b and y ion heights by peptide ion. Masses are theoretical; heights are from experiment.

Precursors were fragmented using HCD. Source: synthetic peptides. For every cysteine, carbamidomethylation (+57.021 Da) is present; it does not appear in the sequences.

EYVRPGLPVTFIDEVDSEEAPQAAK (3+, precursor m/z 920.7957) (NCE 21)
147.113:120 y1
218.150:181 y2
289.187:136 y3
293.113:28 b2
392.182:21 b3
417.246:29 y4
514.298:999 y5
548.283:137 b4
556.809:66 b10++
572.778:59 y11++
585.336:367 y6
630.343:149 b11++
686.885:155 b12++
694.812:15 y13++
702.357:17 b6
714.378:364 y7
744.398:166 b13++
751.354:20 y14++
808.920:594 b14++
815.441:269 b7
824.889:16 y15++
843.421:226 y8
858.454:416 b15++
915.967:157 b16++
930.453:341 y9
959.483:131 b17++
973.473:60 y18++
1011.562:145 b9
1024.005:134 b18++
1045.480:779 y10
1088.526:234 b19++
1107.052:30 y21++
1112.610:100 b10
1124.044:394 b20++
1144.548:224 y11
1172.571:20 b21++
1185.103:16 y22++
1236.600:39 b22++
1259.678:118 b11
1272.119:73 b23++
1273.591:83 y12
1307.637:82 b24++
1372.762:73 b12
1388.618:235 y13
1487.789:22 b13
1501.702:35 y14
1616.832:41 b14
1648.770:16 y15

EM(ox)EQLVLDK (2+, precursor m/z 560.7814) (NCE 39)
147.113:576 y1
262.140:999 y2
277.085:114 b2
375.224:741 y3
406.128:39 b3
474.292:291 y4
534.186:15 b4
587.376:187 y5
647.271:18 b5
715.435:61 y6
844.477:111 y7

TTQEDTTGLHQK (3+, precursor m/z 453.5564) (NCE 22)
147.113:37 y1
203.103:334 b2
392.719:104 y7++
514.754:255 y9++
578.783:999 y10++
582.336:98 y5
629.307:361 y11++

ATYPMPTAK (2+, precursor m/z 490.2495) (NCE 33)
147.113:120 y1
173.092:140 b2
218.150:75 y2
319.198:45 y3
322.675:302 y6++
404.207:70 y7++
416.250:948 y4
547.291:194 y5
644.344:999 y6
661.301:9 b6
807.407:223 y7
908.455:10 y8